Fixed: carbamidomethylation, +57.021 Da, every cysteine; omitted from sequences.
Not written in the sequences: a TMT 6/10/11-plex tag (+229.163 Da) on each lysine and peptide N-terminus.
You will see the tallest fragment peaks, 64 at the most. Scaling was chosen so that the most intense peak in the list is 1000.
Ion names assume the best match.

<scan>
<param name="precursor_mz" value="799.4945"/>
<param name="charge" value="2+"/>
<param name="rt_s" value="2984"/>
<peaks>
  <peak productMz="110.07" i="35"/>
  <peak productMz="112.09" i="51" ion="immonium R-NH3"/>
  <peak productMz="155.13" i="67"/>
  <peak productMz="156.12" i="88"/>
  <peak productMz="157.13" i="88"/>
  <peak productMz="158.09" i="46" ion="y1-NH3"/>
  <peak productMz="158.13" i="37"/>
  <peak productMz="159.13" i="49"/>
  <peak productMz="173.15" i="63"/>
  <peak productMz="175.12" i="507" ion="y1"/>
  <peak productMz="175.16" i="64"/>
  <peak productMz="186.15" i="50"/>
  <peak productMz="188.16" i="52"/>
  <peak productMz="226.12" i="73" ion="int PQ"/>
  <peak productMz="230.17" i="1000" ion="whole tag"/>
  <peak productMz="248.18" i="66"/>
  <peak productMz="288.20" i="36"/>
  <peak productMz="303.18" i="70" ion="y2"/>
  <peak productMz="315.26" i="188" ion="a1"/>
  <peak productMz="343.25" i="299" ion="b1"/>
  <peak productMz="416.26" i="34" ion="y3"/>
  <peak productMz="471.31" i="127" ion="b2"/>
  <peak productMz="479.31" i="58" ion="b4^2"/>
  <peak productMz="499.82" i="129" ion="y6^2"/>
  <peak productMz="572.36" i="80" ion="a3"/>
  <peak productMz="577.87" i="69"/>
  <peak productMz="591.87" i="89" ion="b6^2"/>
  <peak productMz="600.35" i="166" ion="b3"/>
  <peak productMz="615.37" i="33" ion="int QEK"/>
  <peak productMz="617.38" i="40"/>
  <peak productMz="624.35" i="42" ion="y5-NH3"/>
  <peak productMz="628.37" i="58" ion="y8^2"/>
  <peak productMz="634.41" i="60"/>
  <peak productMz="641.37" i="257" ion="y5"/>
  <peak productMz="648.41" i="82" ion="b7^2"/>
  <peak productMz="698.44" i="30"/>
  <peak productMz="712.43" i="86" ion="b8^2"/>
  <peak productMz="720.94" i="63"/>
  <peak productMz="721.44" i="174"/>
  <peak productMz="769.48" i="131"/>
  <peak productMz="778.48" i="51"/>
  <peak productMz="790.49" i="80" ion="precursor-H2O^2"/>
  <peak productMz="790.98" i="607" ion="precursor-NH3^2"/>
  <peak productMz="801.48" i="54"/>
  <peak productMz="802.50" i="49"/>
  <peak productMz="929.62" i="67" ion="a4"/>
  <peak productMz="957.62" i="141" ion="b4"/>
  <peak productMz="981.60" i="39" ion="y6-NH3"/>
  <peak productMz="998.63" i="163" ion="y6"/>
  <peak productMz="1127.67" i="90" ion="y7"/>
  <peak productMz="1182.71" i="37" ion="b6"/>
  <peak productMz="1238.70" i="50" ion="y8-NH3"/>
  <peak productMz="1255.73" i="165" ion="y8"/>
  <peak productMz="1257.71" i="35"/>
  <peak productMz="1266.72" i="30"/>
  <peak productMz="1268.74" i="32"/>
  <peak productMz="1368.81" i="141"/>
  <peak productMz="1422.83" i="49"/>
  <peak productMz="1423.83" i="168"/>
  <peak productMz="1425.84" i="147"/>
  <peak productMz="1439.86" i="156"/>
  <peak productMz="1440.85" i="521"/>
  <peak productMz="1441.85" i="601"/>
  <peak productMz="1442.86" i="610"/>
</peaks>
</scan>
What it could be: {"LQEKPQIQR": "very high"}
Mods: only the fixed ones | Elemental formula: C65[13C]8H126N18[15N]2O19 | Calculated mass: 1596.9717 Da | Precursor error: +1.7 ppm | Matched intensity: 56% | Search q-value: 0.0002 | Order not shown by the fragments: P5-Q6

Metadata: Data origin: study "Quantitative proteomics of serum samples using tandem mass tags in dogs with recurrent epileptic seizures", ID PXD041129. Taxon: Canis lupus. Serum proteins reduced, alkylated, acetone precipitated, trypsin digested, TMT six-plex labeled, combined with internal standard pool; nanoLC C18 120 min gradient, Q Exactive Plus DDA Top8. The sample: material: serum. Proteins were digested with trypsin.